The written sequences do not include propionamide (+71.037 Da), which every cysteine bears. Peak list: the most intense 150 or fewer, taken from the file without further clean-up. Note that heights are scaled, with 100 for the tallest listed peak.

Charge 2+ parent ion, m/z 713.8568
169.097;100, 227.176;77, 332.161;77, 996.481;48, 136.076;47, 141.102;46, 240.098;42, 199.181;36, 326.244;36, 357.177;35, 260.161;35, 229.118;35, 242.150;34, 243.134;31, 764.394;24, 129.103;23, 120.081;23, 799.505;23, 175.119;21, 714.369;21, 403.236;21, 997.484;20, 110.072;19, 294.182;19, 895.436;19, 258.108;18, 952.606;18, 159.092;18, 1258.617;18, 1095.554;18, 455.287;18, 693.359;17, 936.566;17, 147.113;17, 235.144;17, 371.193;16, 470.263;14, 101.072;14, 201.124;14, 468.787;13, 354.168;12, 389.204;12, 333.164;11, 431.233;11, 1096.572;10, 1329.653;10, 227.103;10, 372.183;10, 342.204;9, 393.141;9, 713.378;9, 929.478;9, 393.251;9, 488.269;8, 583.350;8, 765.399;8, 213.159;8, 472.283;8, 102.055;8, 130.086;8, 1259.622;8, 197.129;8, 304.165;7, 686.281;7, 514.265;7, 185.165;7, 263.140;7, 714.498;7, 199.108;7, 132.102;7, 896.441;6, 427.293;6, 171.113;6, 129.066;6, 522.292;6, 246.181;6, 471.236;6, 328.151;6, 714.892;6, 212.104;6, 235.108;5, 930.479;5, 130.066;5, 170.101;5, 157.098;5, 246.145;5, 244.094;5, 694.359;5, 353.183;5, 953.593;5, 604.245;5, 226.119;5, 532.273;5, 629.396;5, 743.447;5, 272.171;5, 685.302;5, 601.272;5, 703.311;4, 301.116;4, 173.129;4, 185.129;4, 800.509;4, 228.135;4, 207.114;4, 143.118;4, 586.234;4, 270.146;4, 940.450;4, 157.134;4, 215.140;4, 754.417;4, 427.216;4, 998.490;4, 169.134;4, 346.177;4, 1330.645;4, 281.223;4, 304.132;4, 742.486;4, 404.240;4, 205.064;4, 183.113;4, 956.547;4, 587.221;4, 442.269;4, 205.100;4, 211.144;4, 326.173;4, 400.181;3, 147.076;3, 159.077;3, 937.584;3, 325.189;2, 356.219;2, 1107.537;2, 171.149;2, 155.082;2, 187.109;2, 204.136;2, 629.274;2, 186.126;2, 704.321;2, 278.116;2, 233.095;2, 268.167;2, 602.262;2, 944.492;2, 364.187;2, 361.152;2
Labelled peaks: 169.10 [b2]; 332.16 [b3]; 996.48 [y9]; 136.08 [Imm-Y]; 141.10 [a2]; 764.39 [y7]; 129.10 [y1-H2O]; 120.08 [Imm-F]; 403.24 [a4]; 997.48 [y9 13C]; 294.18 [y2]; 895.44 [y8]; 1258.62 [y11]; 1095.55 [y10]; 693.36 [y6]; 147.11 [y1]; 333.16 [b3 13C]; 431.23 [b4]; 1329.65 [y12]; 393.25 [y3]; 765.40 [y7 13C]; 102.06 [Imm-E]; 130.09 [y1-NH3]; 1259.62 [y11 13C]; 304.17 [a3]; 514.27 [b5-H2O]; 896.44 [y8 13C]; 522.29 [y4]; 170.10 [b2 13C]; 694.36 [y6 13C]; 532.27 [b5]; 301.12 [int GNE]; 998.49 [y9 13C2]; 346.18 [int YVT-H2O]; 1330.65 [y12 13C]; 304.13 [int TMA]; 404.24 [a4 13C]; 400.18 [int GNEV]; 364.19 [int YVT]; 361.15 [int TMAG]
Interpretation: PAYVTMAGNEVFK (secure)
Mods: none
Theoretical neutral mass: 1425.6962 Da
Precursor mass error: +2.0 ppm
Matched intensity: 39%
Bonds covered: 11 of 12
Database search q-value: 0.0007
Measured neutral mass: 1425.699 Da
Order not shown by the fragments: G8-N9

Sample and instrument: Peptides were generated by digestion with trypsin. Instrument for these spectra: Q Exactive.